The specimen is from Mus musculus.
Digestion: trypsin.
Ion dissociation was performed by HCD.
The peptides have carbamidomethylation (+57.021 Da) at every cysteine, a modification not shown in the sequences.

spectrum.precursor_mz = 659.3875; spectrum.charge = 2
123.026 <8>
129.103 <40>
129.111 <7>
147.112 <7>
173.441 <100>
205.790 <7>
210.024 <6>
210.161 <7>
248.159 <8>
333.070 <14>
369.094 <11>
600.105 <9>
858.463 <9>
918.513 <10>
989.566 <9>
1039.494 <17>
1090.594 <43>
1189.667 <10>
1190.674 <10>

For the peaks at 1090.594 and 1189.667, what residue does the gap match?
A gap of 99.073 fits valine (V), residue mass 99.068.

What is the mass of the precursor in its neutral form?
Subtract 1.00728 from the m/z and multiply the result by 2: 1316.760 Da.

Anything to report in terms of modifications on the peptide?
No, none.

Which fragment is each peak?
129.103 is y1-H2O, 147.112 is y1, 210.161 is b2-H2O, 248.159 is y2, 858.463 is b8, 918.513 is y8, 989.566 is y9, 1090.594 is y10, 1189.667 is y11, 1190.674 is y11 isotope

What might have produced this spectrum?
KVTASLEEVLTK
Confidence: 99%
Alternative assignments: none in contention

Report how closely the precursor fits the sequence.
Calc. m/z 659.3848, error +4.0 ppm.

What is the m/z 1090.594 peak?
The annotation at m/z 1090.594 is y10, which stands for the last 10 residues (TASLEEVLTK), charge 1+.

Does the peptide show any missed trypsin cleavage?
Total missed: 1 (after K1).

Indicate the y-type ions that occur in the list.
y1, y2, y8, y9, y10 and y11.